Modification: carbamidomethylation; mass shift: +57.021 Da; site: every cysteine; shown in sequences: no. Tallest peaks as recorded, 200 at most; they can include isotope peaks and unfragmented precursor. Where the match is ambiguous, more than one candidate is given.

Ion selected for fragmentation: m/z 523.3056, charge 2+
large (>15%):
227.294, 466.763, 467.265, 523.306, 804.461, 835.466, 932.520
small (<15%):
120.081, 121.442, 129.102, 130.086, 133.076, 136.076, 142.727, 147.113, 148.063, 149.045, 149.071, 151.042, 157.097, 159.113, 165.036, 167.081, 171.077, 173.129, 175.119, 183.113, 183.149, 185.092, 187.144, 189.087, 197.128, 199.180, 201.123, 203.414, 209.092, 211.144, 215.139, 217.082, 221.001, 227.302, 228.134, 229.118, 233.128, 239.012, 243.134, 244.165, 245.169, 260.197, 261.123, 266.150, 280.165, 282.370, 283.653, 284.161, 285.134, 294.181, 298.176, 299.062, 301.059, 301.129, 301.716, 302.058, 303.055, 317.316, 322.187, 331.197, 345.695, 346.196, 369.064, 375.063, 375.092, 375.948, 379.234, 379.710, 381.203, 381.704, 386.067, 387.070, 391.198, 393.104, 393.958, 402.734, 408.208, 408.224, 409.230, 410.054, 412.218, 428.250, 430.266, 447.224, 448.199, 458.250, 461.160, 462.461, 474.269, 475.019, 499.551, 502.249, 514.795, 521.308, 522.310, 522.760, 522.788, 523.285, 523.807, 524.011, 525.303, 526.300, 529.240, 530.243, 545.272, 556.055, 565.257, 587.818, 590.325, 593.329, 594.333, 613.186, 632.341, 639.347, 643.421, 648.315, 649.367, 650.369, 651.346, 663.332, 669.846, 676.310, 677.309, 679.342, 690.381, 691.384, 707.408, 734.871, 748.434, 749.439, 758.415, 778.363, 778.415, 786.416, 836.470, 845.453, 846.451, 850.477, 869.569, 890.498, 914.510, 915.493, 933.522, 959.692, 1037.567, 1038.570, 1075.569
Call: IPSVQINFK
Conf.: very strong
Mods: none
Precursor mass error: -0.1 ppm
Explained intensity: 57%
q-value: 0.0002
Protein match: Apolipoprotein B-100 (APOB, P04114)
Protein positions: 2626-2634
Observed mass: 1044.597 Da
Peak assignments:
imm. F	120.081
y1-H2O	129.102
y1-NH3	130.086
y1	147.113
internal PS-CO	157.097
internal PS-H2O	167.081
a2	183.149
internal PS	185.092
b2	211.144
internal VQ	228.134
internal PSV-H2O	266.150
b3-H2O	280.165
internal PSV	284.161
y2	294.181
b3	298.176
b4-H2O	379.234
y3-NH3	391.198
y3	408.224
y3 iso1	409.230
internal PSVQ	412.218
internal SVQI	428.250
y8-NH3++	458.250
y8++	466.763
y8++ iso1	467.265
prec-NH3++	514.795
y4	521.308
y4 iso1	522.310
prec++	523.306
prec++ iso1	523.807
b5	525.303
y5-NH3	632.341
internal PSVQIN	639.347
y5	649.367
y5 iso1	650.369
y6	748.434
y6 iso1	749.439
y7	835.466
y7 iso1	836.470
y8-H2O	914.510
y8-NH3	915.493
y8	932.520
y8 iso1	933.522

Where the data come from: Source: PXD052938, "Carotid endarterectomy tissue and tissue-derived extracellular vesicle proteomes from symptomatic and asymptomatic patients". Species sampled: Homo sapiens. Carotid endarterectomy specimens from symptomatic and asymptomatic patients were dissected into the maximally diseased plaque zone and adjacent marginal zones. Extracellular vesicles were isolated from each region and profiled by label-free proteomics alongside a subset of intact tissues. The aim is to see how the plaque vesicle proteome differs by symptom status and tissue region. The protease used was trypsin. Instrument: Orbitrap Exploris 480, HCD.